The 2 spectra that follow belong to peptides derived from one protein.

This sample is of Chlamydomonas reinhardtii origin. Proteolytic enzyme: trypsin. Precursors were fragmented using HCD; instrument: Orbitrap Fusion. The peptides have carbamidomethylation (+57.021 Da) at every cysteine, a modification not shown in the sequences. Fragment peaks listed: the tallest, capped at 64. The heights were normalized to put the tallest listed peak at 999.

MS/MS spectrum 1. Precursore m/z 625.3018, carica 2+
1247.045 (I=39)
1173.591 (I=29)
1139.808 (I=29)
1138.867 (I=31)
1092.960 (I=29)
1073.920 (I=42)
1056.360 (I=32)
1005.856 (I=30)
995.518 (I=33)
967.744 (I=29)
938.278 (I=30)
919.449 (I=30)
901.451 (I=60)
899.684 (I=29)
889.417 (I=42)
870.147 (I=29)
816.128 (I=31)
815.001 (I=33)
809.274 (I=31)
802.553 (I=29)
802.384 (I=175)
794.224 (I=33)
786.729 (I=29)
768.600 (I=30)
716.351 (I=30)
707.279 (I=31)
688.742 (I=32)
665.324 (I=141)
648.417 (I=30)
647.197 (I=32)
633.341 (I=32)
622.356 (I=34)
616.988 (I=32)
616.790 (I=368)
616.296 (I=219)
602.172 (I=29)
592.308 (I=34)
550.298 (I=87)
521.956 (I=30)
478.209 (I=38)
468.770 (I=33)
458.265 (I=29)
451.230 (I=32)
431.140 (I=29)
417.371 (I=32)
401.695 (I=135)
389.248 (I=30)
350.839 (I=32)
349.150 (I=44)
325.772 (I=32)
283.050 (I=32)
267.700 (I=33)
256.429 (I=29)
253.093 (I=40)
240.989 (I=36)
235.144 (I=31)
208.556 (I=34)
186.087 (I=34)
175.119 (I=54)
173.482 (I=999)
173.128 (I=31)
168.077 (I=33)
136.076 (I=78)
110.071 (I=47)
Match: QGYVHDVFER 0.99
Ions assigned: 175.119: y(1) | 451.230: y(3) | 550.298: y(4) | 665.324: y(5) | 802.384: y(6) | 401.695: y(6)^2 | 901.451: y(7) | 186.087: b(2) | 349.150: b(3) | 168.077: b(2)-H2O | 616.296: precursor-H2O^2 | 616.790: precursor-NH3^2 | 110.071: imm H | 136.076: imm Y

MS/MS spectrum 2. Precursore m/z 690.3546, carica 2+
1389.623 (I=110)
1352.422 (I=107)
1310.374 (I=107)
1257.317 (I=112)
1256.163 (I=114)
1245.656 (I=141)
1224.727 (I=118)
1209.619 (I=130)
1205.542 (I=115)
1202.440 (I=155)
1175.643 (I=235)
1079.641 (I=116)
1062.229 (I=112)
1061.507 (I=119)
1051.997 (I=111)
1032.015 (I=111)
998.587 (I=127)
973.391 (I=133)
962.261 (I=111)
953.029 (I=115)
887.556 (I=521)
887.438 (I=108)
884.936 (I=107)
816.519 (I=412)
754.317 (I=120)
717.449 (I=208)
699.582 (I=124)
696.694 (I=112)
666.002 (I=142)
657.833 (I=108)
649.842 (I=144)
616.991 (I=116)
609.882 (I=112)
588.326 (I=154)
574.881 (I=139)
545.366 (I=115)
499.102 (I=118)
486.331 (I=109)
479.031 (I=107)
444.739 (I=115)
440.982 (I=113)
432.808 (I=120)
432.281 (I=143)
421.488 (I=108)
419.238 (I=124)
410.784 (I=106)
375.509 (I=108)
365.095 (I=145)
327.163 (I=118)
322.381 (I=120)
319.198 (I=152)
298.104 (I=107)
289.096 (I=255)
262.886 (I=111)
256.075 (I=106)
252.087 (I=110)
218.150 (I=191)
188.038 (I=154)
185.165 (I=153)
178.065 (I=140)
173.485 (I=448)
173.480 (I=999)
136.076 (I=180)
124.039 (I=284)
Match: GM[+15.9949]CQAVTALLTAK 0.99
Ions assigned: 218.150: y(2) | 319.198: y(3) | 432.281: y(4) | 545.366: y(5) | 717.449: y(7) | 816.519: y(8) | 887.556: y(9) | 1175.643: y(11) | 588.326: y(11)^2 | 365.095: b(3) | 1061.507: b(10) | 998.587: y(10)-NH3

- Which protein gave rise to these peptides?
  FAD-binding FR-type domain-containing protein (CHLRE_01g000350v5, A0A2K3E4N1).

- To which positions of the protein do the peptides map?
  QGYVHDVFER (364-373), GMCQAVTALLTAK (396-408).

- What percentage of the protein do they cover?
  23 out of 419 residues (5%).